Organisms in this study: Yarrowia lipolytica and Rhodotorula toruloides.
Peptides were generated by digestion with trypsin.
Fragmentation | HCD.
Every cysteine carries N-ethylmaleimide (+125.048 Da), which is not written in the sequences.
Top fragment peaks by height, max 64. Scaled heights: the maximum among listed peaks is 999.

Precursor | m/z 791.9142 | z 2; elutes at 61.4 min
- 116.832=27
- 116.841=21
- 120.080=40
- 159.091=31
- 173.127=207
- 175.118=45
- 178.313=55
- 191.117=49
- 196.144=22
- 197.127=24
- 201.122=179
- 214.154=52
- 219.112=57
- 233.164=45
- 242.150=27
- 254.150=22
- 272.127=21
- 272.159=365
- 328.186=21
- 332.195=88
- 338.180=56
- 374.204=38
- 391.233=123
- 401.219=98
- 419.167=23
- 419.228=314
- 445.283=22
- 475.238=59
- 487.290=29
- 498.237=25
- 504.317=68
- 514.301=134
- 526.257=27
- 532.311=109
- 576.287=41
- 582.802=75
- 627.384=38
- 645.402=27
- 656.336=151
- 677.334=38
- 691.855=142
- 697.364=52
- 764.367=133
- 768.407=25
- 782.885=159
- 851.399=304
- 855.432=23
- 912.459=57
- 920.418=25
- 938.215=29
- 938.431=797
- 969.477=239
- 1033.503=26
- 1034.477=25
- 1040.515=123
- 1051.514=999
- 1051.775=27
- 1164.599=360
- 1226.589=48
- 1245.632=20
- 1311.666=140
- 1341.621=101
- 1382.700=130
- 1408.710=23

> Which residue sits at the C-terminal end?
Residue: arginine (R).

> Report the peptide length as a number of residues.
The peptide is 14 residues long.

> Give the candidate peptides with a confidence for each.
1) SIAFILSSSTTHYR | firm

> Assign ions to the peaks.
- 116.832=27 ?
- 116.841=21 ?
- 120.080=40 imm. F
- 159.091=31 ?
- 173.127=207 a2
- 175.118=45 y1
- 178.313=55 ?
- 191.117=49 int(AF-CO)
- 196.144=22 ?
- 197.127=24 ?
- 201.122=179 b2
- 214.154=52 ?
- 219.112=57 int(AF)
- 233.164=45 ?
- 242.150=27 ?
- 254.150=22 b3-H2O
- 272.127=21 ?
- 272.159=365 b3
- 328.186=21 ?
- 332.195=88 int(IAF)
- 338.180=56 y2
- 374.204=38 ?
- 391.233=123 a4
- 401.219=98 b4-H2O
- 419.167=23 ?
- 419.228=314 b4
- 445.283=22 int(IAFI)
- 475.238=59 y3
- 487.290=29 ?
- 498.237=25 ?
- 504.317=68 a5
- 514.301=134 b5-H2O
- 526.257=27 y9++
- 532.311=109 b5
- 576.287=41 y4
- 582.802=75 y10++
- 627.384=38 b6-H2O
- 645.402=27 b6
- 656.336=151 y11++
- 677.334=38 y5
- 691.855=142 y12++
- 697.364=52 ?
- 764.367=133 y6
- 768.407=25 ?
- 782.885=159 ?
- 851.399=304 y7
- 855.432=23 ?
- 912.459=57 ?
- 920.418=25 y8-H2O
- 938.215=29 ?
- 938.431=797 y8
- 969.477=239 ?
- 1033.503=26 y9-H2O
- 1034.477=25 ?
- 1040.515=123 ?
- 1051.514=999 y9
- 1051.775=27 ?
- 1164.599=360 y10
- 1226.589=48 ?
- 1245.632=20 b12
- 1311.666=140 y11
- 1341.621=101 ?
- 1382.700=130 y12
- 1408.710=23 b13

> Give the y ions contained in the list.
y1, y2, y3, y4, y5, y6, y7, y8, y9, y10, y11 and y12.

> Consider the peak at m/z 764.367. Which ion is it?
For m/z 764.367, the assignment is y6: the last 6 residues (STTHYR), charge 1+.

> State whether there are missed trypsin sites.
None present.